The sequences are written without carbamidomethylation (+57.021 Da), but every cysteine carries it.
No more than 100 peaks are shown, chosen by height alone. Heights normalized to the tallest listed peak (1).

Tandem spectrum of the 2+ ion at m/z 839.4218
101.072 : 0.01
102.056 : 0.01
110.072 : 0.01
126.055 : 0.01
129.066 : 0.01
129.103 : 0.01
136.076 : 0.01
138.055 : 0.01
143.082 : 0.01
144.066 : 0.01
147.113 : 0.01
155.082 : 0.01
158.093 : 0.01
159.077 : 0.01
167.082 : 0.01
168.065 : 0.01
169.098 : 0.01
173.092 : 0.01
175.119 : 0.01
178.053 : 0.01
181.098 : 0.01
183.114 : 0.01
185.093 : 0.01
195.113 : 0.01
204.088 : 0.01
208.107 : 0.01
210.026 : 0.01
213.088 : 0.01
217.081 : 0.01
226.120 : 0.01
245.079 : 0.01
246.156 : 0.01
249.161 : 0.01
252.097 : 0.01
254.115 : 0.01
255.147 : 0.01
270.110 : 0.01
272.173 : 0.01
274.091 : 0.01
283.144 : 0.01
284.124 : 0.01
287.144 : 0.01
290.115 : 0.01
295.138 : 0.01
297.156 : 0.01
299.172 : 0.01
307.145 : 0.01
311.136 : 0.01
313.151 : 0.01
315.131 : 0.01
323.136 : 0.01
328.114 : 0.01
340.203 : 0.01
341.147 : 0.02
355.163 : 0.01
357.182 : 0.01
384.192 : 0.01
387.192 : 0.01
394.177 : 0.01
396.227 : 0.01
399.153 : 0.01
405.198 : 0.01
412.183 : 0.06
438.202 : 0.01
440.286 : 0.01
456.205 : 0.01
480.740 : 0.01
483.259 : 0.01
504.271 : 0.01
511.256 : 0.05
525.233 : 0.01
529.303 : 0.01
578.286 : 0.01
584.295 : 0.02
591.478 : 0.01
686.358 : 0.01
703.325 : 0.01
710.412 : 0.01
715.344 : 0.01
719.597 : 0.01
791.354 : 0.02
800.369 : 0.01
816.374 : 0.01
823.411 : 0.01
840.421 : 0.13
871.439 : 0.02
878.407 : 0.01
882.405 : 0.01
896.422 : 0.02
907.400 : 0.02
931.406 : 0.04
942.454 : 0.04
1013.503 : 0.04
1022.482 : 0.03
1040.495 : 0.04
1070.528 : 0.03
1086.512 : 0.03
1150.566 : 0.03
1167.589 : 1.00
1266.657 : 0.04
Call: DPGAAVPGAANASAQQPR - fairly confident, 90%
Formula: C69H112N24O25
Error: +3.6 ppm
Share of listed intensity explained: 68%
Backbone bonds with an ion: 11 of 17
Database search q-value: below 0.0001
Source protein: Protein-lysine 6-oxidase (LOX, P28300)
Protein's organism: Homo sapiens
Precursor neutral mass: 1676.829 Da
Peak labels: imm. Q at 101.072, int. GA at 129.066, int. AA at 143.082, int. PG at 155.082, y1-NH3 at 158.093, int. AS at 159.077, y1 at 175.119, a2 at 185.093, b2 at 213.088, int. QP at 226.120, b3-H2O at 252.097, y2-NH3 at 255.147, b3 at 270.110, y2 at 272.173, int. PGAA at 297.156, int. GAAV at 299.172, a4 at 313.151, b4-H2O at 323.136, b4 at 341.147, b5-H2O at 394.177, int. PGAAV at 396.227, b5 at 412.183, a6 at 483.259, b6 at 511.256, y12(2+) at 584.295, y6 at 686.358, y8 at 871.439, y10 at 1013.503, y11 at 1070.528, y12 at 1167.589, y13 at 1266.657

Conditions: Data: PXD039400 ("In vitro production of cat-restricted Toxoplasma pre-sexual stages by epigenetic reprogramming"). Species listed for the study: Homo sapiens and Toxoplasma gondii RH. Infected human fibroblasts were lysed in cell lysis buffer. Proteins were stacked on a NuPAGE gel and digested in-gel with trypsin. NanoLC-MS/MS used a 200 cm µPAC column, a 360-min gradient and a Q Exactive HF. Experimental condition: strain: RH AP2XII-1 mAID / AP2XI-2 mAID; material: infected human foreskin fibroblast cells; genotype: AP2XII-1 and AP2XI-2 conditional double knockdown (auxin-inducible degron); treatment: indole-3-acetic acid (AP2 depletion); time: 48 h; medium: DMEM with 10% fetal bovine serum. Enzyme used for proteolysis: trypsin. Instrument | Q Exactive HF.